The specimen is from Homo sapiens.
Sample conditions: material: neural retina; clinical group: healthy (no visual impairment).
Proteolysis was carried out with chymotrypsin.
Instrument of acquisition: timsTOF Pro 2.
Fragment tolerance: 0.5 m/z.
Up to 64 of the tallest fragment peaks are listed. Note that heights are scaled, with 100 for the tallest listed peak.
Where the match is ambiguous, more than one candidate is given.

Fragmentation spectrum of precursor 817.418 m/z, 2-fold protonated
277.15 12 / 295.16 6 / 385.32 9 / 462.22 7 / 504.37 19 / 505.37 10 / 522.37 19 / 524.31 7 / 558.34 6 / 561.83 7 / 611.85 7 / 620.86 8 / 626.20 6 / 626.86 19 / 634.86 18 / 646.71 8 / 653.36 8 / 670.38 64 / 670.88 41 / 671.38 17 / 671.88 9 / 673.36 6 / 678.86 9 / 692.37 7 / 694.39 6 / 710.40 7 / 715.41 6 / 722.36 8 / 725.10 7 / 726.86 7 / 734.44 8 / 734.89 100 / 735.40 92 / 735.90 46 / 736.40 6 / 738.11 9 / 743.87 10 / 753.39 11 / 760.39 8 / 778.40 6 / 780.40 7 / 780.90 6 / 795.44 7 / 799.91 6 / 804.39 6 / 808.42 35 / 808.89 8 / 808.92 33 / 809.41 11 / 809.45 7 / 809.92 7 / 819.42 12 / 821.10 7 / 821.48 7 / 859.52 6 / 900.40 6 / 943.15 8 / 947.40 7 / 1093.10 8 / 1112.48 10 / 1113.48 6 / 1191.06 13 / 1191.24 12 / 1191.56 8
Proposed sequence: KKKHPDASVNFSEF [fairly high, 85%] or KKKHPDSSVNFAEF [very low, 5%]
Calculated mass: 1632.8260 Da
Share of listed intensity explained: 36%
Neutral mass: 1632.821 Da
Order taken from the database: P5-D6, A7-F11
Peak labels for the leading candidate: y2-H2O (277.15); y2 (295.16); b3 (385.32); b4-H2O (504.37); b4 (522.37); y5-NH3 (626.20); b11²⁺ (626.86); b12²⁺ (670.38); b6 (734.44); b13²⁺ (734.89); y13²⁺ (753.39); precursor-H2O²⁺ (808.42); y8 (900.40); y10 (1112.48); y10 13C (1113.48)